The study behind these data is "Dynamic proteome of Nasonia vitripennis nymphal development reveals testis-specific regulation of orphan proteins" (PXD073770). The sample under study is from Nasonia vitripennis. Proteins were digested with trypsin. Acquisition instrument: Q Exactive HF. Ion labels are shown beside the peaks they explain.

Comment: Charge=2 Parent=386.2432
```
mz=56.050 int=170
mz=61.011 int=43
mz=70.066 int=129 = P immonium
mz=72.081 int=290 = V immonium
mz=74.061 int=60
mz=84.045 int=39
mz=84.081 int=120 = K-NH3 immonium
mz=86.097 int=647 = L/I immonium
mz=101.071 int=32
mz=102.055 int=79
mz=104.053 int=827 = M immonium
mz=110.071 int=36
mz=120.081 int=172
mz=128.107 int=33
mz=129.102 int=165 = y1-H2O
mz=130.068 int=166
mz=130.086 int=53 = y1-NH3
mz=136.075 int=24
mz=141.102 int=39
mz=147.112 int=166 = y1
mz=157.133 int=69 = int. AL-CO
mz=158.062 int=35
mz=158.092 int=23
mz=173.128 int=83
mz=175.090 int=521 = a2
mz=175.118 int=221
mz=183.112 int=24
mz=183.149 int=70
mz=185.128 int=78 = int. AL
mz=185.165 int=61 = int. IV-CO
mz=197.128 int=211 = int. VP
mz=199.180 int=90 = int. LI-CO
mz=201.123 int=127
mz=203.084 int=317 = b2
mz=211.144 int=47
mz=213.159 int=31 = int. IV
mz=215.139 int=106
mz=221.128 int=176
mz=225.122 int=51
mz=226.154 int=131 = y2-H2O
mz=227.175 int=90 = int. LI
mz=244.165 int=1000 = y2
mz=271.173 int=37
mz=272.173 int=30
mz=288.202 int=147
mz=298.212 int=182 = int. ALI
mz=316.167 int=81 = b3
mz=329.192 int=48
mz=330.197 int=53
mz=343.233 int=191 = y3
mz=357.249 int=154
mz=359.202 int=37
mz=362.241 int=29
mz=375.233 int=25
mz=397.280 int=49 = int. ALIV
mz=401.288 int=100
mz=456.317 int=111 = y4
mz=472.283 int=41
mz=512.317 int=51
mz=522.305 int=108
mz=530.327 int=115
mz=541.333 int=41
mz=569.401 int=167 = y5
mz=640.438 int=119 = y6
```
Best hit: MALIVPK
Confidence: confident, 99%
Alternative assignments: nothing close
Theoretical neutral mass: 770.4724 Da | Precursor mass error: -0.8 ppm | Explained intensity: 67% | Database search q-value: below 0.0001 | Stretches of unproven order: none